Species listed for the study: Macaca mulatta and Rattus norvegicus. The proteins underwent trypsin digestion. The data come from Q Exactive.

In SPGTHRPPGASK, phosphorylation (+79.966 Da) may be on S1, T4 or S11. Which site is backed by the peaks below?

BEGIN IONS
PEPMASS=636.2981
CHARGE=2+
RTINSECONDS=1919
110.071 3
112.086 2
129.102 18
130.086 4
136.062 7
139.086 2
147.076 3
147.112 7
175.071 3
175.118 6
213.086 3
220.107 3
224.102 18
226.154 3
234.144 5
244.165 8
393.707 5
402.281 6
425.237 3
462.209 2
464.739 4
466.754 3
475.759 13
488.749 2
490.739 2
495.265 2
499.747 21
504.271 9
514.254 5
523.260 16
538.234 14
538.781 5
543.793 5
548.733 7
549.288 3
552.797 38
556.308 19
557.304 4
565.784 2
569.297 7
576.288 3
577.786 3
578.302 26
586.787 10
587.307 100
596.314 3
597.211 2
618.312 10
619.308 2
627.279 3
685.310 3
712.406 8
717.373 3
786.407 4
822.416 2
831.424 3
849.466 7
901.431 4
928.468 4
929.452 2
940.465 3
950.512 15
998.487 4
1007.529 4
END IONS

The site of modification is S1; the peptide is S[+79.9663]PGTHRPPGASK. The assignment to S1 agrees with y9++ at 475.759, y11++ at 552.797 and y9 at 950.512, while the assignment to T4 does not. y11++ at 552.797, y6 at 556.308 and y9 at 950.512 can be explained by S1 but not by S11.

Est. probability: 99%
Peak labels: Imm-H = 110.071, Imm-R-NH3 = 112.086, y1-H2O = 129.102, y1-NH3 = 130.086, y1 = 147.112, b3-H3PO4 = 224.102, y2 = 234.144, y8++ = 425.237, b5-H3PO4 = 462.209, y9-H2O++ = 466.754, y9++ = 475.759, y10-H2O++ = 495.265, y10++ = 504.271, b11-H3PO4++ = 514.254, y11-H2O++ = 543.793, int. PGTHR = 549.288, y11++ = 552.797, y6 = 556.308, parent-H3PO4++ = 587.307, b6-H3PO4 = 618.312, y7 = 712.406, y8 = 849.466, b10-H3PO4 = 940.465, y9 = 950.512, y10 = 1007.529